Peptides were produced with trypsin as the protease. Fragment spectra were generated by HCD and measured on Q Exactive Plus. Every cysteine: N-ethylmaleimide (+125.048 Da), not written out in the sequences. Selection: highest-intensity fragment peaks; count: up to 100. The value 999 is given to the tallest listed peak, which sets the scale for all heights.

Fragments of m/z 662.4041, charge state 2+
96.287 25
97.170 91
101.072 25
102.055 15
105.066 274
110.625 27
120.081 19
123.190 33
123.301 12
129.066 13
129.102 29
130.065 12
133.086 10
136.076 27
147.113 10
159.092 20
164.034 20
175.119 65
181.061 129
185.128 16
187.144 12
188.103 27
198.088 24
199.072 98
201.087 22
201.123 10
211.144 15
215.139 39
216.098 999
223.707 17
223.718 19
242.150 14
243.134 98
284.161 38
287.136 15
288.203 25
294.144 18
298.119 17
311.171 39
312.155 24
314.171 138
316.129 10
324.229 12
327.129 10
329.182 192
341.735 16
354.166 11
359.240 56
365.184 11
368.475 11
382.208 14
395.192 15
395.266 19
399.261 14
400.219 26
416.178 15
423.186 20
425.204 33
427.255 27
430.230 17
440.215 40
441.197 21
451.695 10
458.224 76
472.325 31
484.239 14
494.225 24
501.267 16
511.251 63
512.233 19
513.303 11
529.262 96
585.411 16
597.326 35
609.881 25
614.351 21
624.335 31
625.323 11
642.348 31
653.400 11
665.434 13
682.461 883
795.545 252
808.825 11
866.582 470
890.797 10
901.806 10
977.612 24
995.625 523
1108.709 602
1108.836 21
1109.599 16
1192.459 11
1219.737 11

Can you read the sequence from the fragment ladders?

The precursor at m/z 662.4041, charge 2+, has a neutral mass of 1322.794 Da.

y series (read from the C-terminus; start 19.018, water plus a proton):
y1 175.119: +156.101 = R
y2 288.203: +113.084 = L/I
y3 359.240: +71.037 = A
y4 472.325: +113.085 = L/I
y5 585.411: +113.086 = L/I
y6 682.461: +97.050 = P
y7 795.545: +113.084 = L/I
y8 866.582: +71.037 = A
y9 995.625: +129.043 = E
y10 1108.709: +113.084 = L/I
Last y -> MH+ (whole peptide): 215.09 = a gap consistent with N + T, or Q + S

Reading the b ions from the N-terminus, with a proton (1.007) as the start:
b2 216.098: +215.091 = a gap consistent with N + T, or Q + S
b3 329.182: +113.084 = L/I
b4 458.224: +129.042 = E
b5 529.262: +71.038 = A
b6 642.348: +113.086 = L/I

Reading, N- to C-terminus: [gap 215.091]LEALPLLALR (unresolved stretches are given as masses). Each L may be isoleucine.

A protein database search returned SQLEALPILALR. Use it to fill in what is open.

Gap 215.091 -> SQ (215.091)
Calculated mass 1322.792 Da; observed 1322.794 Da.

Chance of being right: 99%
What each peak is: y1 (175.119) | y2 (288.203) | y3 (359.240) | y4 (472.325) | y5 (585.411) | y6 (682.461) | y6++ (341.735) | y7 (795.545) | y8 (866.582) | y9 (995.625) | y10 (1108.709) | b2 (216.098) | b3 (329.182) | b4 (458.224) | b5 (529.262) | b6 (642.348) | y6-NH3 (665.434) | y9-H2O (977.612) | y11-NH3 (1219.737) | y11-H2O++ (609.881) | b2-H2O (198.088) | b2-NH3 (199.072) | b3-H2O (311.171) | b3-NH3 (312.155) | b4-H2O (440.215) | b4-NH3 (441.197) | b5-H2O (511.251) | b5-NH3 (512.233) | b6-H2O (624.335) | b6-NH3 (625.323) | a2 (188.103) | a4 (430.230) | a5 (501.267) | a6 (614.351) | precursor-H2O++ (653.400) | int. AL (185.128) | int. EA (201.087) | int. LP (211.144) | int. LE-CO (215.139) | int. QL (242.150) | int. LE (243.134) | int. LEA (314.171) | int. LPI (324.229) | int. ALPI (395.266) | int. LEAL (427.255) | immonium Q (101.072) | immonium E (102.055)